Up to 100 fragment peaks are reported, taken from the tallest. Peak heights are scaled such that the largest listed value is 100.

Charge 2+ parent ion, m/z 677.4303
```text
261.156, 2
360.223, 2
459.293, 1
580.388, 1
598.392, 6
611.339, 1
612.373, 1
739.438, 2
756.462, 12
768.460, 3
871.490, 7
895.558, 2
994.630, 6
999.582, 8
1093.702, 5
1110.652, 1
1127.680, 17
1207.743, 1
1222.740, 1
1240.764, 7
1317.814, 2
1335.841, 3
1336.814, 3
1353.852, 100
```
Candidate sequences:
#1 ILKKDPSLVVNK (99%)
Molecular formula: C62H112N16O17; Calculated monoisotopic mass: 1352.8391 Da; Share of listed intensity explained: 93%; Bonds covered: 9 of 11; Neutral mass: 1352.846 Da; Stretches of unproven order: P6-L8
Assignments: y2 at 261.156 | y3 at 360.223 | y4 at 459.293 | b5 at 598.392 | y11-17(2+) at 612.373 | y7-17 at 739.438 | y7 at 756.462 | y8 at 871.490 | b8 at 895.558 | b9 at 994.630 | y9 at 999.582 | b10 at 1093.702 | y10-17 at 1110.652 | y10 at 1127.680 | b11 at 1207.743 | y11 at 1240.764 | parent at 1353.852

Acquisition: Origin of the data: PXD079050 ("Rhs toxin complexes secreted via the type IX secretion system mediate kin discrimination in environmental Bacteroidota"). Derived from Chryseobacterium nematophagum. Sample details: material: culture supernatant (secreted proteins); genotype: wild type; time: overnight culture; extract: TCA precipitation. Cleavage enzyme: trypsin. The data come from timsTOF HT.